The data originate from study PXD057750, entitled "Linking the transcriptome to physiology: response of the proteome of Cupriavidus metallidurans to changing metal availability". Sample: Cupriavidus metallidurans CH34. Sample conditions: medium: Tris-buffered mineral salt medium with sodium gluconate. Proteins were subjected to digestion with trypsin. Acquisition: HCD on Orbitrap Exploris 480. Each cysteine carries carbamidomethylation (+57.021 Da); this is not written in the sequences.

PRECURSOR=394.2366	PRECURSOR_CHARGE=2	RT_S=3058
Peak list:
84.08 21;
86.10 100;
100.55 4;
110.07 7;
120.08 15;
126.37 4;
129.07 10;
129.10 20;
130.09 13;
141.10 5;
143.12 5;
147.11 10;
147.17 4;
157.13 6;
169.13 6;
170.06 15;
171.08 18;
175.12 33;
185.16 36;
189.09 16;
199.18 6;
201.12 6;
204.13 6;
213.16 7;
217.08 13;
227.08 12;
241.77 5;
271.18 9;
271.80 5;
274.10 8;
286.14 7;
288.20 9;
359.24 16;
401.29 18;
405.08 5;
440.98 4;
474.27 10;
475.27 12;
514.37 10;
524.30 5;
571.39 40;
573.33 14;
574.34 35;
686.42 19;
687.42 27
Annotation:
  175.12 y1
  288.20 y2
  401.29 y3
  514.37 y4
  571.39 y5
  686.42 y6
  217.08 b2
  274.10 b3
  271.18 y2-NH3
  189.09 a2
  286.14 N(+0.98)GL internal
  86.10 immonium L/I
Top hit: TN(+0.98)GLLLR, probability 99%
PTMs: deamidation on N2 | Calculated mass: 786.4600 Da | Precursor error: -1.7 ppm | Intensity explained: 43% | Bonds covered: 6 of 6 | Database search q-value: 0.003 | Protein's organism: Cupriavidus metallidurans | Neutral mass: 786.459 Da | Residues the ladder does not order: none